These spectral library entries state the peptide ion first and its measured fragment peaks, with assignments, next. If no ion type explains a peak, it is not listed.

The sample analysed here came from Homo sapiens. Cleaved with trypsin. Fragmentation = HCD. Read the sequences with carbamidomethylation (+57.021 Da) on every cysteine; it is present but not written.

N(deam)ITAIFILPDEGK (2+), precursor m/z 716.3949
129.103 5 y1-H2O
147.113 6 y1
173.092 7 TA internal
201.124 26 a2
204.135 6 y2
213.088 3 PD internal
229.119 13 b2
233.165 5 IF-CO internal
261.160 9 IF internal
286.176 7 ITA internal
312.155 25 b3-H2O
315.166 9 y3-H2O
330.168 10 b3
333.176 13 y3
342.130 7 PDE internal
383.193 46 b4-H2O
401.205 20 b4
433.245 3 TAIF internal
448.204 3 y4
514.291 11 b5
527.248 7 y5-H2O
545.258 100 y5
640.339 4 y6-H2O
643.343 3 b6-H2O
658.340 36 y6
661.357 5 b6
771.424 27 y7
774.448 3 b7
918.494 64 y8
1031.579 26 y9
1102.605 10 y10
1203.664 16 y11
Assignment confidence: 0.99

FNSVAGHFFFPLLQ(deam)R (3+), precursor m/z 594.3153
183.149 15 PL-CO internal
195.088 12 GH internal
211.144 21 PL internal
234.123 13 a2
245.092 24 b2-NH3
262.118 37 b2
266.125 21 AGH internal
285.134 8 HF internal
314.195 14 y5++
324.227 6 PLL internal
331.140 13 b3-H2O
342.157 6 GHF internal
349.152 6 b3
413.191 14 AGHF internal
417.246 15 y3
530.333 15 y4
603.327 24 y9++
627.383 100 y5
631.837 13 y10++
667.358 28 y11++
716.885 15 y12++
751.402 7 y13-H2O++
760.406 69 y13++
774.450 42 y6
808.431 10 y14-H2O++
808.920 17 y14-NH3++
817.430 28 y14++
860.412 6 b8
921.520 80 y7
990.449 11 b9-NH3
1007.476 9 b9
1068.588 80 y8
1205.643 8 y9
1262.656 11 y10
1333.699 13 y11
Assignment confidence: 0.99

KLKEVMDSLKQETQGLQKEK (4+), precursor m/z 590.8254
101.071 20 Imm-Q
102.055 10 Imm-E
104.053 6 Imm-M
129.102 100 y1-H2O
147.112 14 y1
242.186 5 b2
532.306 14 y4
586.314 12 precursor-H2O++++
586.567 21 precursor-NH3++++
586.824 22 precursor-NH3++++ M+1
658.863 5 y11++
702.413 23 y6
707.035 5 y18+++
715.393 5 b12++
744.731 10 y19+++
765.908 9 b13++
813.453 5 y7-NH3
816.418 11 y14++
844.454 6 b7
931.489 5 b8
Assignment confidence: 0.99